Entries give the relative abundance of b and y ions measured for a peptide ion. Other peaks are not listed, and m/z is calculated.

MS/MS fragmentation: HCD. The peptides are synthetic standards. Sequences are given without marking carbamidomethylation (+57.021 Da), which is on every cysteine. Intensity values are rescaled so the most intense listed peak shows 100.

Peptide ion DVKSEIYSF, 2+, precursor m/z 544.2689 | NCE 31
166.09 100 y1
215.10 10 b2
253.12 73 y2
343.20 6 b3
416.18 4 y3
430.23 5 b4
559.27 19 b5
672.36 37 b6
835.42 12 b7
873.44 8 y7
922.45 3 b8

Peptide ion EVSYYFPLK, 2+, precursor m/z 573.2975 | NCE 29
147.11 15 y1
229.12 19 b2
260.20 6 y2
316.15 3 b3
357.25 100 y3
415.73 4 y6^2
459.24 2 y7^2
504.32 51 y4
667.38 76 y5
830.44 25 y6
917.48 98 y7
1016.55 2 y8

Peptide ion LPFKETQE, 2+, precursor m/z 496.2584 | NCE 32
148.06 20 y1
211.14 9 b2
276.12 5 y2
358.21 2 b3
377.17 3 y3
439.72 100 y7^2
486.31 1 b4
615.35 2 b5
634.30 26 y5
716.40 3 b6
781.37 43 y6
878.43 37 y7

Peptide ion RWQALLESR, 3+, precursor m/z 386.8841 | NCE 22
175.12 4 y1
236.13 13 b3^2
252.64 11 y4^2
262.15 23 y2
271.65 12 b4^2
309.18 3 y5^2
328.19 3 b5^2
343.19 8 b2
391.19 52 y3
471.25 29 b3
504.28 100 y4
542.28 89 b4
617.36 18 y5
655.37 35 b5
688.40 6 y6
768.45 2 b6

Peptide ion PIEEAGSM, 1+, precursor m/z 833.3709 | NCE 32
150.06 12 y1
211.14 94 b2
237.09 13 y2
294.11 11 y3
340.19 94 b3
469.23 100 b4
540.27 35 b5
597.29 9 b6

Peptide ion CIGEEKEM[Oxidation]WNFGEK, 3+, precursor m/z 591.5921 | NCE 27
147.11 5 y1
274.12 13 b2
333.18 3 y3
480.25 3 y4
592.77 3 y9^2
594.29 3 y5
657.30 11 y10^2
721.82 4 y11^2
750.33 100 y12^2
780.37 5 y6
806.87 7 y13^2
1056.45 3 y8

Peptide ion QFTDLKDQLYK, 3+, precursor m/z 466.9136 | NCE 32
147.11 53 y1
276.13 5 b2
310.18 58 y2
377.18 2 b3
397.72 44 y6^2
423.26 18 y3
424.71 1 b7^2
454.27 95 y7^2
492.21 3 b4
511.78 43 y8^2
551.32 19 y4
562.30 49 y9^2
626.81 2 b10^2
635.84 9 y10^2
666.35 100 y5
794.44 50 y6
848.41 4 b7
907.52 13 y7
1022.55 7 y8
1123.60 1 y9

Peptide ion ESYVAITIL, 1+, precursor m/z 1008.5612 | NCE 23
479.21 23 b4
550.25 62 b5
663.33 100 b6
764.38 66 b7
877.47 43 b8

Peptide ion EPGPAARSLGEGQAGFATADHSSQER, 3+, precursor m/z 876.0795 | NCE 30
175.12 21 y1
372.18 37 y6^2
429.69 11 y7^2
432.22 5 y3
465.21 16 y8^2
515.73 42 y9^2
519.25 21 y4
551.25 37 y10^2
561.78 11 b12^2
606.28 58 y5
624.78 26 y11^2
625.81 16 b13^2
653.29 47 y12^2
661.33 26 b14^2
688.81 32 y13^2
689.84 26 b15^2
743.34 79 y6
763.37 16 b16^2
781.35 16 y15^2
798.89 11 b17^2
849.42 5 b18^2
858.37 68 y7
874.39 11 y17^2
879.47 5 b9
929.41 63 y8
936.49 11 b10
1010.98 5 b21^2
1030.45 100 y9
1065.53 11 b11
1101.49 79 y10
1122.55 5 b12
1172.06 11 y23^2
1200.57 16 y24^2
1248.56 21 y11
1250.61 16 b13
1305.58 47 y12
1321.65 11 b14
1376.62 21 y13
1378.67 16 b15

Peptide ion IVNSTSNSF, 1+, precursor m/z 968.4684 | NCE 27
213.16 45 b2
253.12 14 y2
327.20 100 b3
367.16 28 y3
414.23 57 b4
454.19 27 y4
515.28 43 b5
555.24 44 y5
602.31 25 b6
642.27 29 y6
716.36 43 b7
756.32 52 y7
803.39 84 b8
855.38 8 y8

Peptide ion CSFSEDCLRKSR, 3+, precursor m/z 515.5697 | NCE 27
175.12 2 y1
248.07 19 b2
395.14 3 b3
410.23 8 y6^2
467.75 9 y7^2
532.27 15 y8^2
575.79 68 y9^2
649.32 100 y10^2
692.84 38 y11^2

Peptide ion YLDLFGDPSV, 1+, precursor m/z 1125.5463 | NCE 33
205.12 6 y2
277.15 19 b2
302.17 45 y3
392.18 100 b3
417.20 5 y4
505.27 7 b4
621.29 3 y6
652.33 2 b5
709.36 1 b6
824.38 2 b7

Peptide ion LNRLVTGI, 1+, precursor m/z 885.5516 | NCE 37
228.13 23 b2
290.17 6 y3
384.24 39 b3
497.32 9 b4
596.39 4 b5
658.42 5 y6
697.44 3 b6
754.46 7 b7
772.47 100 y7